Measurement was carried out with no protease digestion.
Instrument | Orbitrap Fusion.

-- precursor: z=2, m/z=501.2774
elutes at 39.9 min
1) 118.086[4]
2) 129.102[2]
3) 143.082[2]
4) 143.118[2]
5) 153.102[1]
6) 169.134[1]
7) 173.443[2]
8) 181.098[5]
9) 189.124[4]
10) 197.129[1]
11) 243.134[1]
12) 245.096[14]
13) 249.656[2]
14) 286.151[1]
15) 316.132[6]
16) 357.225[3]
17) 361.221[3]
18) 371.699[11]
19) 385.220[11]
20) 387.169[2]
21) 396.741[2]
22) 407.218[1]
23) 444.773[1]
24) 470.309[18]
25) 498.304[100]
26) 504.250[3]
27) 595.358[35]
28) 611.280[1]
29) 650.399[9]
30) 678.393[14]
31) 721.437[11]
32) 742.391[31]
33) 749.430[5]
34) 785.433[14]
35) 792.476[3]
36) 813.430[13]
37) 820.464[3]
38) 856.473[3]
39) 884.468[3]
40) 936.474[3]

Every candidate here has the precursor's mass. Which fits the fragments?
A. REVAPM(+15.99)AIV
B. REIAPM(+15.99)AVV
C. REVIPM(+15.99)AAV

Answer: C
Totals of matched b and y ions: 4 for A, 3 for B and 13 for C.

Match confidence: very strong
Peak identities: 118.086 is y1 | 143.082 is int(AA) | 189.124 is y2 | 245.096 is int(PM(+15.99)) | 249.656 is b4^2 | 286.151 is b2 | 316.132 is int(PM(+15.99)A) | 357.225 is a3 | 371.699 is b6^2 | 385.220 is b3 | 387.169 is int(PM(+15.99)AA) | 407.218 is b7^2 | 470.309 is a4 | 498.304 is b4 | 504.250 is y5 | 595.358 is b5 | 678.393 is b6-CH4SO | 742.391 is b6 | 749.430 is b7-CH4SO | 785.433 is a7 | 813.430 is b7 | 820.464 is b8-CH4SO | 856.473 is a8 | 884.468 is b8